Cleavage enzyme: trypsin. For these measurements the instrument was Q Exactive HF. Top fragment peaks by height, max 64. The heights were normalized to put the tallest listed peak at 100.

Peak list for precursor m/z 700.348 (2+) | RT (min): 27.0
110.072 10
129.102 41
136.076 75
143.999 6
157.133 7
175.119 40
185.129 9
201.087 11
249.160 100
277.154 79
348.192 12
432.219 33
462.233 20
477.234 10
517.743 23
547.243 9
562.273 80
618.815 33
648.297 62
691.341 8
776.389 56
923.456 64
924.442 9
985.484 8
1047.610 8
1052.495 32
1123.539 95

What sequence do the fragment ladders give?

The precursor has m/z 700.348 and charge 2+, which gives a neutral mass of 1398.681 Da.

y series, read from the C-terminus, starting from water plus a proton (19.018):
y1 175.119: +156.101 = R
y3 432.219: +257.100 = tentatively A + W, or C(+57.02) + P, or E + Q, order unknown
y4 547.243: +115.024 = D
y5 648.297: +101.054 = T
y6 776.389: +128.092 = K
y7 923.456: +147.067 = F
y8 1052.495: +129.039 = E
y9 1123.539: +71.044 = A
From the end of the y ladder to the whole peptide (MH+): 276.15 = tentatively L/I + Y, order unknown

The b-ion series, read from the N-terminus, with a start of 1.007 (one proton):
b2 277.154: +276.147 = tentatively L/I + Y, order unknown
b3 348.192: +71.038 = A
b4 477.234: +129.042 = E

Partial sequence: <gap 276.147>AEFKTD<gap 257.100>R.

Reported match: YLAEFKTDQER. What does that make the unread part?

YL weighs 276.147, for the gap of 276.147.
QE weighs 257.101, for the gap of 257.100.
Its calculated mass is 1398.678 Da, and the precursor gives 1398.681.

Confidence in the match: near certain
Annotation:
249.160  a2
1123.539  y9
562.273  y9++
277.154  b2
136.076  immonium Y
923.456  y7
648.297  y5
776.389  y6
175.119  y1
432.219  y3
618.815  y10++
1052.495  y8
517.743  y8-H2O++
462.233  y7++
348.192  b3
201.087  int AE
477.234  b4
547.243  y4
185.129  int LA
691.341  parent-H2O++
157.133  int LA-CO